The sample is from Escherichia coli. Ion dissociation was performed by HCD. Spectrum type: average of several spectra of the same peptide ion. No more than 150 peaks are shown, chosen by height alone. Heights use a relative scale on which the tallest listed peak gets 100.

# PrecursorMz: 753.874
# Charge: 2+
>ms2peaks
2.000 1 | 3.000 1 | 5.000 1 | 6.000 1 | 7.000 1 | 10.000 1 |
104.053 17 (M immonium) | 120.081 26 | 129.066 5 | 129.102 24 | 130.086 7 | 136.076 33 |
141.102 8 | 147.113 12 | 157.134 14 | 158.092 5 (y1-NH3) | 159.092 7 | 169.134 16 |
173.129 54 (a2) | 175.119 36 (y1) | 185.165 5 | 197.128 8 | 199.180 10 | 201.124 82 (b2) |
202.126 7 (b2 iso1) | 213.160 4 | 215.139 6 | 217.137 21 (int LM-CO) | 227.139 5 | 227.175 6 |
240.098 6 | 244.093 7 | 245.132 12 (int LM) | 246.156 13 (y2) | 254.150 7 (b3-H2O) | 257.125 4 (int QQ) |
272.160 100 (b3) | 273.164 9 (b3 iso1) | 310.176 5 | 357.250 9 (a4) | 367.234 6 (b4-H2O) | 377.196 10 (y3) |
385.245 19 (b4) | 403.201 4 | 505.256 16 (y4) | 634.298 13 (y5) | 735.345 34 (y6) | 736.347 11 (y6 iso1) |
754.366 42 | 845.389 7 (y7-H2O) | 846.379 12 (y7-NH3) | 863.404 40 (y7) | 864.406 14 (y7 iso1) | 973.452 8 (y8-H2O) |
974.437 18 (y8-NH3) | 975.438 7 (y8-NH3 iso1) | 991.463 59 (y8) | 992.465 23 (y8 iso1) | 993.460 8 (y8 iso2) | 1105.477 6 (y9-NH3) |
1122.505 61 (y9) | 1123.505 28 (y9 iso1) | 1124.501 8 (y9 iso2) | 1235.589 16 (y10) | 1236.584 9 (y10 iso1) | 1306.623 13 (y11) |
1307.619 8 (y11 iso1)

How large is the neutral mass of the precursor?
First m/z − 1.00728, then × 2: 1505.733 Da.

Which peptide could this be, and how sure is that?
SLALMQQTEQMAR
Reliability: firm
Not ruled out: none

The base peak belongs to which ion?
The annotation at m/z 272.160 is b3, which stands for the first 3 residues (SLA), charge 1+.